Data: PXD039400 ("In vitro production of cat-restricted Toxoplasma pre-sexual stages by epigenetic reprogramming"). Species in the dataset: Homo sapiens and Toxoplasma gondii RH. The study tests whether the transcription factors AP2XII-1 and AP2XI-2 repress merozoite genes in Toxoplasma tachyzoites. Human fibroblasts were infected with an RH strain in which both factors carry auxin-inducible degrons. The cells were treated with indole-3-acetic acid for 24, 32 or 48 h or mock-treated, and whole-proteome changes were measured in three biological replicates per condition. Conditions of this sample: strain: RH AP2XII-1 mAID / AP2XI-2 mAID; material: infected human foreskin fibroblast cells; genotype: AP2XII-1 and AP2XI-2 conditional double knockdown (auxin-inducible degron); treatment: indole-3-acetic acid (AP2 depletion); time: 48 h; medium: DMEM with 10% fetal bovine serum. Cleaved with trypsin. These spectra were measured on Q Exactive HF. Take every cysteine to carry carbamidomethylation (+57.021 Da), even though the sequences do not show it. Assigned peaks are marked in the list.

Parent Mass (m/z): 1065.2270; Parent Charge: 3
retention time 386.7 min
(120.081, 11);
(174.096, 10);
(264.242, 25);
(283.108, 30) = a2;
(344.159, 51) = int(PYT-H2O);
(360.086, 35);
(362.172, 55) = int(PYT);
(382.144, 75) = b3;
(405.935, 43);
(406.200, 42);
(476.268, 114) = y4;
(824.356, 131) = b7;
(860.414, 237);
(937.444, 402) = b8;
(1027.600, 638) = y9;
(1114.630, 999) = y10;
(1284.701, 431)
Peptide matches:
1) M(+15.99)YAEALELIPYTLAENAGLSPLEIVTDLK 60%
Observed mass: 3192.659 Da